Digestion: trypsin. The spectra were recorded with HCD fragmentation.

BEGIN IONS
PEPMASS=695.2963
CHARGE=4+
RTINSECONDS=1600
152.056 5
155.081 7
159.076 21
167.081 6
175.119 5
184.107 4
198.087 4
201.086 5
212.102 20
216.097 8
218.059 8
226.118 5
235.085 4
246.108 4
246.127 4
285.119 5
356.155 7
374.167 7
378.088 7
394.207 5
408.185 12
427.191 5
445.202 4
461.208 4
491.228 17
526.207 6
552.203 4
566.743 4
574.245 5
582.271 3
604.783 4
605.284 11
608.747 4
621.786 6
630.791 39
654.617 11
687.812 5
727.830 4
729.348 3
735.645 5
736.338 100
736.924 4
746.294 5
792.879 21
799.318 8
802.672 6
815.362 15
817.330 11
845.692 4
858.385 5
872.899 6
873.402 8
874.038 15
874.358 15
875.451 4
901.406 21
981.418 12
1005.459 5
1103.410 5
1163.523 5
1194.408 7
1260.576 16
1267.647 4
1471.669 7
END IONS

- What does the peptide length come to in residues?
  Residue count: 26.

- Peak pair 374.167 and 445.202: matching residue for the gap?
  The gap comes to 71.035. The residue that fits is alanine (A), residue mass 71.037.

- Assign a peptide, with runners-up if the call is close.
  SASGAAEDGAC(+57.02)GC(+57.02)LPNPGTFEEC(+57.02)HRK [high, 99%]

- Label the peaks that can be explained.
  155.081 = int PG | 159.076 = b2+ | 184.107 = int PN-CO | 198.087 = int ASG-H2O | 201.086 = int AE | 212.102 = int PN | 216.097 = int ASG | 218.059 = int C(+57.02)G | 246.108 = b3+ | 285.119 = b4-H2O+ | 356.155 = b5-H2O+ | 374.167 = b5+ | 378.088 = int C(+57.02)GC(+57.02) | 427.191 = b6-H2O+ | 445.202 = b6+ | 491.228 = y12+++ | 574.245 = b7+ | 582.271 = y9++ | 621.786 = y10-H2O++ | 630.791 = y10++ | 654.617 = y16+++ | 687.812 = y11++ | 727.830 = y12-NH3++ | 729.348 = y5+ | 735.645 = y19+++ | 736.338 = y12++ | 746.294 = b9+ | 792.879 = y13++ | 799.318 = b10-H2O+ | 817.330 = b10+ | 858.385 = y6+ | 872.899 = y14++ | 873.402 = y14++ iso1 | 874.038 = y24+++ | 901.406 = y15++ | 981.418 = y16++ | 1005.459 = y7+ | 1163.523 = y9+ | 1194.408 = b13+ | 1260.576 = y10+ | 1471.669 = y12+